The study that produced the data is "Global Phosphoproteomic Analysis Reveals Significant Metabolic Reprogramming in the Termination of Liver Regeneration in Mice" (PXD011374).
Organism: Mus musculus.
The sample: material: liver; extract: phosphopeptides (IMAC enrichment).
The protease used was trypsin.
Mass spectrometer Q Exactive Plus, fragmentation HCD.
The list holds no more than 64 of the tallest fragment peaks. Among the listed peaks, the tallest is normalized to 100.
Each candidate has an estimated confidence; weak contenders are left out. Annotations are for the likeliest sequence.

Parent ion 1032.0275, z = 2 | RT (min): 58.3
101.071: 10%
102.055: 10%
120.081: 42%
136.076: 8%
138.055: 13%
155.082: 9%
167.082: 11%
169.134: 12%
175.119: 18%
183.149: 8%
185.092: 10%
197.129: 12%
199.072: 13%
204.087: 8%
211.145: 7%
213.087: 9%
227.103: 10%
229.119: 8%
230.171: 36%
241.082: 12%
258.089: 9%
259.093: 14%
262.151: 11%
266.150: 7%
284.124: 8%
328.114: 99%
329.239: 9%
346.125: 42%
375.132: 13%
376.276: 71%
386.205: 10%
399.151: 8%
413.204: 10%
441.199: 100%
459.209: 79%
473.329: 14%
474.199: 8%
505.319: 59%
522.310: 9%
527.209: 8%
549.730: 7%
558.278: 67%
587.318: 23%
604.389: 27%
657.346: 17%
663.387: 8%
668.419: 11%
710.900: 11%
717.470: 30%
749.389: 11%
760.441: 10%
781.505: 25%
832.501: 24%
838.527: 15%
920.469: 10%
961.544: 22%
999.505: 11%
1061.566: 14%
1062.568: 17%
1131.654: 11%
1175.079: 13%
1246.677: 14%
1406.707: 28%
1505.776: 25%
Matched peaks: 376.276 = y1 | 505.319 = y2 | 604.389 = y3 | 717.470 = y4 | 832.501 = y5 | 961.544 = y6 | 1131.654 = y8 | 1246.677 = y9 | 1406.707 = y10 | 1505.776 = y11 | 259.093 = b2 | 346.125 = b3 | 459.209 = b4 | 558.278 = b5 | 657.346 = b6 | 241.082 = b2-H2O | 328.114 = b3-H2O | 441.199 = b4-H2O | 102.055 = a1 | 229.119 = DL internal | 375.132 = VC[Carbamidomethyl]D internal | 230.171 = cleaved tag
Candidate peptides:
- [Acetyl]-SESLVVC[Carbamidomethyl]DVAEDLVEK[TMT6plex] - almost certain
Mods: acetylation on the N-terminus, carbamidomethylation on C7 and a TMT 6/10/11-plex tag on K16
Molecular formula: C85[13C]4H148N19[15N]O33S
Precursor mass error: +3.0 ppm
Matched intensity: 62%
Bond coverage: 13 of 15
Taxon: Mus musculus
Order not shown by the fragments: S1-E2, V9-A10